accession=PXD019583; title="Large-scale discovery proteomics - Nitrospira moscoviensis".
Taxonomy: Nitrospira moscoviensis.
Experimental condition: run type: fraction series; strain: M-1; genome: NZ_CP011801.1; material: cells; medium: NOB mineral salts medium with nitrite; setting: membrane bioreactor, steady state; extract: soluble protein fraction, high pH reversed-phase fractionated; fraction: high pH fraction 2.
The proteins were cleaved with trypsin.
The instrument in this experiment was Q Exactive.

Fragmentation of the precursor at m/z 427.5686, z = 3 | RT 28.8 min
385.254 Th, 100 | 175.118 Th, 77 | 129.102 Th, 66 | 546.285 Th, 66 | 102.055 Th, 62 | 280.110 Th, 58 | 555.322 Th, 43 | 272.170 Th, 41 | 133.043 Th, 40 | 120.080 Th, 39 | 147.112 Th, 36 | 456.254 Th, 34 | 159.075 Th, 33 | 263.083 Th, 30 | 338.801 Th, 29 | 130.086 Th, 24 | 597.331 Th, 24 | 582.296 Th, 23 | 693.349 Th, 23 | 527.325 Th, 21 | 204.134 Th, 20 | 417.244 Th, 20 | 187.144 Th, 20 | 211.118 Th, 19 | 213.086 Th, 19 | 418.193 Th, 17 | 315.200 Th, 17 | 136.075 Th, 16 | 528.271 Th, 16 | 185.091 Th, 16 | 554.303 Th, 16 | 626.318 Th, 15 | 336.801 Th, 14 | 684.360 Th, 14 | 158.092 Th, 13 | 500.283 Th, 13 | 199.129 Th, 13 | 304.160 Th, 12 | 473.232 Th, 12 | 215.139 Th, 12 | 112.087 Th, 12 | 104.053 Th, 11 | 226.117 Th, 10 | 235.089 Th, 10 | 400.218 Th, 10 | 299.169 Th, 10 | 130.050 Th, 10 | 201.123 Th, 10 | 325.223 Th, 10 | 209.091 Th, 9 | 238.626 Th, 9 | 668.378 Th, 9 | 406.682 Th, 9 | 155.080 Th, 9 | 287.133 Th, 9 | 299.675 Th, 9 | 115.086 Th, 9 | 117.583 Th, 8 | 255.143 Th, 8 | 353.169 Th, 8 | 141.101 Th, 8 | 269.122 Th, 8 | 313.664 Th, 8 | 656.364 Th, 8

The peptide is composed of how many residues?
11 residues.

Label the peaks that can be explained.
* 175.118 = y(1)
* 385.254 = y(3)
* 500.283 = y(4)
* 597.331 = y(5)
* 299.169 = y(5)^2+
* 456.254 = b(4)
* 555.322 = b(5)
* 684.360 = b(6)
* 158.092 = y(1)-NH3
* 120.080 = b(2)-NH3^2+
* 527.325 = a(5)
* 102.055 = Imm-E
* 112.087 = Imm-R-NH3

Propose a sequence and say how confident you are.
VREAVEPDPLR, 98%

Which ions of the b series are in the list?
b4, b5 and b6.

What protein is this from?
Glycosyltransferase RgtA/B/C/D-like domain-containing protein (NITMOv2_3375, A0A0K2GGM0), residues 526 to 536.

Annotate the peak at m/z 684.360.
Peak m/z 684.360 -> b(6): the first 6 residues (VREAVE), charge 1+.